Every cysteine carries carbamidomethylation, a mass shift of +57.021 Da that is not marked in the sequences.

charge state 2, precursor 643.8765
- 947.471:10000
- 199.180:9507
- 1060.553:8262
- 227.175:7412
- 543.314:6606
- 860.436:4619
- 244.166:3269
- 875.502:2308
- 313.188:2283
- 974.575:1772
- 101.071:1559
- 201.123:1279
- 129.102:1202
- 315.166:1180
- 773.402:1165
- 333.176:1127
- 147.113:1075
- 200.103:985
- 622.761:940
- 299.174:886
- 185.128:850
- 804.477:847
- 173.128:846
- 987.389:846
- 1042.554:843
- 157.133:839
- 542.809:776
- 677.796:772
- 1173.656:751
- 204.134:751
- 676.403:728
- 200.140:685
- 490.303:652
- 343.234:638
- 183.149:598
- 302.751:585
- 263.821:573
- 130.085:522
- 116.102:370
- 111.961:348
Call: IAQVAQSVFVPK
Estimated probability: 99%
Next best: none close
Calculated mass: 1285.7394 Da
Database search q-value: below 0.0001
Residues the ladder does not order: A5-Q6, S7-V8
Labelled peaks:
- Imm-Q, 101.071
- y1-H2O, 129.102
- y1-NH3, 130.085
- y1, 147.113
- a2, 157.133
- b2, 185.128
- y2, 244.166
- internal AQV, 299.174
- b3, 313.188
- internal QSV, 315.166
- y3, 343.234
- y4, 490.303
- y10-H2O^2, 542.809
- y6, 676.403
- y8, 875.502
- y9, 974.575
- y11, 1173.656

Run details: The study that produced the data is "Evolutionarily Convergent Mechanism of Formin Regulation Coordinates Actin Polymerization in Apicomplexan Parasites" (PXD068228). Sample organism: Toxoplasma gondii ME49. The sample: strain: ME49; extract: in-gel tryptic digest. The proteins were cleaved with trypsin. Run on Orbitrap Eclipse.